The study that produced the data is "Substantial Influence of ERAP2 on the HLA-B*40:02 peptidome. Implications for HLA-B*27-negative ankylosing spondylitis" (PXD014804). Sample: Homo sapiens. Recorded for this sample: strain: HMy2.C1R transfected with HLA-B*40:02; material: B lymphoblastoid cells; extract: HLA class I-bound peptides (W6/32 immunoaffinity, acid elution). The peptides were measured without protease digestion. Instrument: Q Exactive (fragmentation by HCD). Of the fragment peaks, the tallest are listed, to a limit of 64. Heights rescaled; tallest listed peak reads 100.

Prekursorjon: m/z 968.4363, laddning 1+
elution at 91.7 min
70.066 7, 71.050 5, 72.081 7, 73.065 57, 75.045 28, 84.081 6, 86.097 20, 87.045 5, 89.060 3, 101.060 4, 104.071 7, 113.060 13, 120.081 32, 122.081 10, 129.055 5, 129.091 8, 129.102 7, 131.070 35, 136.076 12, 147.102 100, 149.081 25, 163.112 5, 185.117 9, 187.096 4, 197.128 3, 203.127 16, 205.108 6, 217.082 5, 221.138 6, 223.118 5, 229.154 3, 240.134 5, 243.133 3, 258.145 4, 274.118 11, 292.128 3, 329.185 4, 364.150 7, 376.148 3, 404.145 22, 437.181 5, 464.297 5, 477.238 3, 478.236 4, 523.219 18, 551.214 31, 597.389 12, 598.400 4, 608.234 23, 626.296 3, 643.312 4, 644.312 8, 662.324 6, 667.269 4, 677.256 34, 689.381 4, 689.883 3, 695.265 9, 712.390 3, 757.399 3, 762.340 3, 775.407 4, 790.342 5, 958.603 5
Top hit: [Gln->pyro-Glu]-QEYFGSLAA
Confidence: 98%
Mods: cyclisation to pyroglutamate on the N-terminus; Molecular formula: C45H61N9O15; Theoretical neutral mass: 967.4287 Da; Mass error: +0.3 ppm; Bonds covered: 4 of 8; Species: Homo sapiens; Order not shown by the fragments: Q1-Y3, L7-A9
Fragment annotation:
86.097  immonium L/I
120.081  immonium F
136.076  immonium Y
240.134  GSL-H2O internal
258.145  GSL internal
274.118  FGS-H2O internal
292.128  FGS internal
329.185  GSLA internal
376.148  a(3)
404.145  b(3)
523.219  a(4)
551.214  b(4)
608.234  b(5)
667.269  a(6)
677.256  b(6)-H2O
695.265  b(6)
790.342  b(7)-H2O